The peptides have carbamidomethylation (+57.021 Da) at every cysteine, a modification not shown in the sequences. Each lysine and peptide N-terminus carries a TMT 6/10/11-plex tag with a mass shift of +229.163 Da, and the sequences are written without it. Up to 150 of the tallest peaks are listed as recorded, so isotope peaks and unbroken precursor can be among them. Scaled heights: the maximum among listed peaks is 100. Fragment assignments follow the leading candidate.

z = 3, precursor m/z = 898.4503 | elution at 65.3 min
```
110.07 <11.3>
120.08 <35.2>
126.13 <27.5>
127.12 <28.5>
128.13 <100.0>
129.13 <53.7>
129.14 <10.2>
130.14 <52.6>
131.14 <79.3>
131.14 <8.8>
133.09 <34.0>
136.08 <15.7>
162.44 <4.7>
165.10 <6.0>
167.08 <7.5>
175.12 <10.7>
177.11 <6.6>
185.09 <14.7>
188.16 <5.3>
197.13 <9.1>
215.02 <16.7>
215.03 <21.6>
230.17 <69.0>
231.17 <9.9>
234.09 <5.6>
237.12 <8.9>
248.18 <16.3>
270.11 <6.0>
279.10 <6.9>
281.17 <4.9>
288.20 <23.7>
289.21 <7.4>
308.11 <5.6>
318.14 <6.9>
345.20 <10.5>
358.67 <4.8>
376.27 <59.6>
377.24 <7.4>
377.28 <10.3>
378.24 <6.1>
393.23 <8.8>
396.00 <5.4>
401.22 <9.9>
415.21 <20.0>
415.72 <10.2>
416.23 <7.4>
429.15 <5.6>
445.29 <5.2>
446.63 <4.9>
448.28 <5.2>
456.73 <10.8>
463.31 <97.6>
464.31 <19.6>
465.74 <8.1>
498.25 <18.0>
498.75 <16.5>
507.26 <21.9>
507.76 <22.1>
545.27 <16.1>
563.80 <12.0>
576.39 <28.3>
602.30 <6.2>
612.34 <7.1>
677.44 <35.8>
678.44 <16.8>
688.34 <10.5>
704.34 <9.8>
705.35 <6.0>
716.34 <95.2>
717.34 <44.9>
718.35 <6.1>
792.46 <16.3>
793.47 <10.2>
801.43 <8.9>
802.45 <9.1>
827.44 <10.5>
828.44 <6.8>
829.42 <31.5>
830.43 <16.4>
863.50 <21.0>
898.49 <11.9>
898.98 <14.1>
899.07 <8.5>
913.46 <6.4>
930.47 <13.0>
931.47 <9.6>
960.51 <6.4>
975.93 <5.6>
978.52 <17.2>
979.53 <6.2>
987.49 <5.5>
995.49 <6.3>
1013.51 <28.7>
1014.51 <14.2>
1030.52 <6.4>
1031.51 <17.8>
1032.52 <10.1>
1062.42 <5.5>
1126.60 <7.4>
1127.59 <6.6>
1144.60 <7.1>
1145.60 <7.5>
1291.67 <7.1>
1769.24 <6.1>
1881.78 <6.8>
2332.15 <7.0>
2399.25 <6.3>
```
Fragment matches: 376.27 y1 +K, 463.31 y2 +S, 576.39 y3 +L, 677.44 y4 +T, 792.46 y5 +D, 863.50 y6 +A, 978.52 y7 +D, 345.20 b1 +D, 416.23 b2 +A, 545.27 b3 +E, 602.30 b4 +G, 716.34 b5 +N, 829.42 b6 +I, 930.47 b7 +T, 1031.51 b8 +T, 1144.60 b9 +I, 1291.67 b10 +F, 445.29 y2-H2O, 960.51 y7-H2O, 1013.51 b8-H2O, 1126.60 b9-H2O, 688.34 a5, 801.43 a6, 279.10 YD internal, 308.11 FC internal, 120.08 imm(F), 136.08 imm(Y), 230.17 whole tag, 126.13 reporter, 127.12 reporter, 128.13 reporter, 129.13 reporter, 129.14 reporter, 130.14 reporter, 131.14 reporter, 131.14 reporter, 231.17 whole tag 13C, 377.28 y1 13C, 464.31 y2 13C, 678.44 y4 13C, 717.34 b5 13C, 718.35 b5 13C2, 793.47 y5 13C, 830.43 b6 13C, 931.47 b7 13C, 979.53 y7 13C, 1014.51 b8-H2O 13C, 1032.52 b8 13C, 1127.59 b9-H2O 13C, 1145.60 b9 13C
Peptide: DAEGNITTIFCTYDADTLSK 99%
Molecular formula: C111[13C]8H187N25[15N]2O41S
Mass error: -0.6 ppm
Cleavages seen: 17 of 19
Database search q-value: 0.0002
Observed mass: 2692.329 Da
Stretches of unproven order: C11-Y13

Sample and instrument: enzyme=trypsin.